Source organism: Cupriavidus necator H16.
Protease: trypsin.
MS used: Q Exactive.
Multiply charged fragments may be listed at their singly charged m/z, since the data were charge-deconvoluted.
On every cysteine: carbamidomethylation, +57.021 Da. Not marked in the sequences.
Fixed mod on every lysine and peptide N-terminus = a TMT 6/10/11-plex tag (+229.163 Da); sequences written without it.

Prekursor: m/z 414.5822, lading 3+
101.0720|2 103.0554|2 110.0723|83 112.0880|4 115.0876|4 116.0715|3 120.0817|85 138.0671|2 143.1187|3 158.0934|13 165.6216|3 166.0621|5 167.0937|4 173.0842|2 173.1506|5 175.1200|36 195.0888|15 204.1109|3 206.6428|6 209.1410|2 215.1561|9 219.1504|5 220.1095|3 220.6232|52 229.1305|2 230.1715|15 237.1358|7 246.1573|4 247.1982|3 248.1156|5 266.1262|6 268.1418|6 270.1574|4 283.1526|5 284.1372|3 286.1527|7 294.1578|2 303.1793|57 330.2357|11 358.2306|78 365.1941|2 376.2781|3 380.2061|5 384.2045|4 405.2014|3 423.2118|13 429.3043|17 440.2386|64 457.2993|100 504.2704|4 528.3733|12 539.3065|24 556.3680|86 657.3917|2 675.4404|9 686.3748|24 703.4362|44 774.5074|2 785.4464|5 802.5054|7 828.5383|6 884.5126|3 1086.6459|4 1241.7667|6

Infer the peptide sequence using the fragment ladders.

The uncharged mass of the precursor at m/z 414.5822 (3+) is 1240.725 Da.

y series, read from the C-terminus, beginning at water plus a proton (19.018):
y1 175.1200: +156.1022 = R
y2 246.1573: +71.0373 = A
y3 303.1793: +57.0220 = G
y4 440.2386: +137.0593 = H
y5 539.3065: +99.0679 = V
y6 686.3748: +147.0683 = F
y7 785.4464: +99.0716 = V
y8 884.5126: +99.0662 = V
From the last y ion up to MH+: 357.22 = Q with the terminal +229.16

Beginning at a proton (1.007), read the b ions from the N-terminus:
b1 358.2306: +357.2233 = Q with the terminal +229.16
b2 457.2993: +99.0687 = V
b3 556.3680: +99.0687 = V
b4 703.4362: +147.0682 = F
b5 802.5054: +99.0692 = V

The peptide comes out as QVVFVHGAR, calculated mass 1240.724 Da.

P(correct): 0.99
Identified fragments: 457.2993 b2, 556.3680 b3, 120.0817 Imm-F, 110.0723 Imm-H, 358.2306 b1, 440.2386 y4, 303.1793 y3, 220.6232 y4^2, 703.4362 b4, 175.1200 y1, 686.3748 y6, 539.3065 y5, 429.3043 a2, 230.1715 whole tag, 195.0888 internal HG, 423.2118 y4-NH3, 158.0934 y1-NH3, 528.3733 a3, 330.2357 a1, 675.4404 a4, 237.1358 internal VH, 802.5054 b5, 286.1527 y3-NH3, 266.1262 internal HGA, 785.4464 y7, 246.1573 y2, 112.0880 Imm-R-NH3, 384.2045 internal FVH, 270.1574 y5^2, 167.0937 internal HG-CO, 884.5126 y8, 774.5074 a5, 294.1578 internal VHG, 101.0720 Imm-Q, 365.1941 internal VHGA, 209.1410 internal VH-CO, 229.1305 y2-NH3